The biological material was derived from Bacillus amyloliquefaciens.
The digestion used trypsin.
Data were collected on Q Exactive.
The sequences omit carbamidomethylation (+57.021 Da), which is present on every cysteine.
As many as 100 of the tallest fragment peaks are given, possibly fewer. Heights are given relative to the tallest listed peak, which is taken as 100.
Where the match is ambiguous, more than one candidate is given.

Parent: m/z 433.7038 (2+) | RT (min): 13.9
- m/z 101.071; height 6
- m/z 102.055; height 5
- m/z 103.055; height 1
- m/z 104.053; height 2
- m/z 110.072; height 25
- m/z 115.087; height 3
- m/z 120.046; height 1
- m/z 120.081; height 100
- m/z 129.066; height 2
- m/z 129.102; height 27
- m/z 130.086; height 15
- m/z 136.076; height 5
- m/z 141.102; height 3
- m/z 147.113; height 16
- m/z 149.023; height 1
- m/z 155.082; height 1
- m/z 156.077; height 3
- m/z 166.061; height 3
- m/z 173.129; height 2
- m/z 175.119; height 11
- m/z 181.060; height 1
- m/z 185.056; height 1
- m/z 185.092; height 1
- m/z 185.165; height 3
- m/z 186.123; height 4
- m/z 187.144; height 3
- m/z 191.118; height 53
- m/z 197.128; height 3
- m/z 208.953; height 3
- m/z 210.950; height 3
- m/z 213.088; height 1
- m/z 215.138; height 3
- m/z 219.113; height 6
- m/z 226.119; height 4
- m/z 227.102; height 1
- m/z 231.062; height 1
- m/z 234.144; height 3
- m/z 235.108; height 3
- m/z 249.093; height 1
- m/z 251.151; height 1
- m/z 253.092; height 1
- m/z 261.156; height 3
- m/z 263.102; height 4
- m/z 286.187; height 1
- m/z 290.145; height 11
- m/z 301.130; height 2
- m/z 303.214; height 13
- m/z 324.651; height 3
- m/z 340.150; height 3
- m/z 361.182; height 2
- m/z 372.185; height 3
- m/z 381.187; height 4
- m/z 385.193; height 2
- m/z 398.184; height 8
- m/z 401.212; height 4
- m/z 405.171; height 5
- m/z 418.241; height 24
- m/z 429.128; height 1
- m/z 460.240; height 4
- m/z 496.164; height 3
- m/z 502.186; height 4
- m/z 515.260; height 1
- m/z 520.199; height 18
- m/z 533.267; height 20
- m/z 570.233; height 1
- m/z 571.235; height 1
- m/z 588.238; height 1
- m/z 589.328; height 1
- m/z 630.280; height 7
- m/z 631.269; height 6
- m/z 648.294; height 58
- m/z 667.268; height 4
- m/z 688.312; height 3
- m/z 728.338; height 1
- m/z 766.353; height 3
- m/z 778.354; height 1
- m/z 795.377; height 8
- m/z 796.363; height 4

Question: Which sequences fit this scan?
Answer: AFDDDRK, confident, 99%

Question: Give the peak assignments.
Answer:
147.11: y1
303.21: y2
418.24: y3
533.27: y4
648.29: y5
324.65: y5 2+
398.18: y6 2+
219.11: b2
129.10: y1-H2O
130.09: y1-NH3
286.19: y2-NH3
401.21: y3-NH3
515.26: y4-H2O
630.28: y5-H2O
631.27: y5-NH3
191.12: a2
231.06: int. DD
235.11: int. FD-CO
263.10: int. FD
502.19: int. DDDR
120.08: immonium F

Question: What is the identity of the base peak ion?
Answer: It is immonium F at m/z 120.081: the immonium ion of phenylalanine.

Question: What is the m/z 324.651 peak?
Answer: The signal at m/z 324.651 is annotated y5 2+: the last 5 residues (DDDRK), charge 2+.

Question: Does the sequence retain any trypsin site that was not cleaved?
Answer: It contains 1, located after R6.